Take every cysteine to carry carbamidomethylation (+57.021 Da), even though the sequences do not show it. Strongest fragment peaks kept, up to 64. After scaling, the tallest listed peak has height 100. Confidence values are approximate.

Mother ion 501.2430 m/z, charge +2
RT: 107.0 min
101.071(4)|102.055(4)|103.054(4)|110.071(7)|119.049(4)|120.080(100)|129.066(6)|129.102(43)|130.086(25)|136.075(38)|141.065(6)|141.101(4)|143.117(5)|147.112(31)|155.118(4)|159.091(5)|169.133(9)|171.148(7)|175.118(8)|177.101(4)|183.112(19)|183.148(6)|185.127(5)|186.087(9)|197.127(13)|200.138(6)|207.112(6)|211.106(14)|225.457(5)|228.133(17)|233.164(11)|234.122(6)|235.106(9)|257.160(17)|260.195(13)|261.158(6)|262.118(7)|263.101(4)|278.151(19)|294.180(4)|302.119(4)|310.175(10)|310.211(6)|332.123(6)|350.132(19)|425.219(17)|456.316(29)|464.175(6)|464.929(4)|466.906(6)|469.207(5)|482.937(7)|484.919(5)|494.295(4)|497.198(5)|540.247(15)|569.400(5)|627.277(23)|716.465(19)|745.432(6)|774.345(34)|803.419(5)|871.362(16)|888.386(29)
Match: INFSDFMK
Match probability: 99%
Alternative assignments: none close
Mods: none | Molecular formula: C46H68N10O13S | Precursor mass error: +2.6 ppm | Cleavages seen: 7 of 7 | Neutral mass: 1000.471 Da | Order taken from the database: none
Interpreted peaks: 147.112 y1; 278.151 y2; 425.219 y3; 540.247 y4; 627.277 y5; 774.345 y6; 888.386 y7; 228.133 b2; 129.102 y1-H2O; 130.086 y1-NH3; 871.362 y7-NH3; 211.106 b2-NH3; 200.138 a2; 207.112 internal FS-CO; 234.122 internal NF-CO; 235.106 internal FS; 262.118 internal NF; 263.101 internal DF; 332.123 internal FSD-H2O; 350.132 internal FSD; 464.175 internal NFSD; 497.198 internal FSDF; 120.080 Imm-F
Probable co-eluting peptide: AGGVFLPVIK (2+), giving 129.066 b2; 186.087 b3; 260.195 y2; 456.316 y4; 569.400 y5; 716.465 y6

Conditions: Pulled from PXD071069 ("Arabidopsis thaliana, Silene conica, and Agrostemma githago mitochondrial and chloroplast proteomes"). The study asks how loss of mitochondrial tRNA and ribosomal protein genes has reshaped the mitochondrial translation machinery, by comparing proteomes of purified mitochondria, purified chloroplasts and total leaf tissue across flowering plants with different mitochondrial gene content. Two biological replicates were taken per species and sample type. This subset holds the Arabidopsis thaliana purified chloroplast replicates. Proteins were proteolysed with trypsin. Instrument used: Q Exactive HF. Fragmentation used: HCD.